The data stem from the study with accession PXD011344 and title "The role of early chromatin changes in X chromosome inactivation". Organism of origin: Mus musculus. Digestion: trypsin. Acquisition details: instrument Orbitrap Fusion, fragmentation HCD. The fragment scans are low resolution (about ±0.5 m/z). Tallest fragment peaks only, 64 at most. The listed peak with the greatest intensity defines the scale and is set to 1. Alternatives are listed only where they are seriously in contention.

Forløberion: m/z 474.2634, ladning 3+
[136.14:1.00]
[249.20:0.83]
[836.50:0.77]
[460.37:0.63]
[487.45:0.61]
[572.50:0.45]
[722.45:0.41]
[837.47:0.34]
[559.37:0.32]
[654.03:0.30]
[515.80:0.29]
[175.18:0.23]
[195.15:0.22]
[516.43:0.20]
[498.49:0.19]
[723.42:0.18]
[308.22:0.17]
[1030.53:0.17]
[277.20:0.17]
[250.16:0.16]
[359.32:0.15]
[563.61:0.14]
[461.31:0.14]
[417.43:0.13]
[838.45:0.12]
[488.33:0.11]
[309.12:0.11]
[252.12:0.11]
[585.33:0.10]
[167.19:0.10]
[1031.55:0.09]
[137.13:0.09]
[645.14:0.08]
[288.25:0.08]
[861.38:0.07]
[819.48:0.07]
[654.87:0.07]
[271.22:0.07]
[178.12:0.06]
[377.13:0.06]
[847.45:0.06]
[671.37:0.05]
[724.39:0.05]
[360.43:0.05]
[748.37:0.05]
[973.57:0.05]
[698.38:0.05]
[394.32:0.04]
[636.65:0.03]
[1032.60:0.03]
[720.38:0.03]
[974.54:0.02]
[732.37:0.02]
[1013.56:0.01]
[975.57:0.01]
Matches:
1. LYLGHNYVTAIR isolated at M+1, probability 0.90
2. IYGNKTELLVDR, probability 0.05
PTMs: none
Chemical formula: C66H102N18O17
Bonds covered: 11 of 11
Neutral mass: 1419.768 Da (M+1 peak)
Order not fixed by the main ion series: none
Fragment assignments under the best match: immonium Y at 136.14, a_2 at 249.20, y_7 at 836.50, y_4 at 460.37, y_8 2+ at 487.45, y_10 2+ at 572.50, y_6 at 722.45, y_7 13C at 837.47, y_5 at 559.37, y_11 2+ at 654.03, y_9 2+ at 515.80, y_1 at 175.18, y_6 13C at 723.42, y_9 at 1030.53, b_2 at 277.20, y_3 at 359.32, y_4 13C at 461.31, y_9 13C at 1031.55, y_2 at 288.25, b_7 at 861.38, y_7-NH3 at 819.48, y_2-NH3 at 271.22, y_3 13C at 360.43, y_8 at 973.57, b_6 at 698.38, y_8 13C at 974.54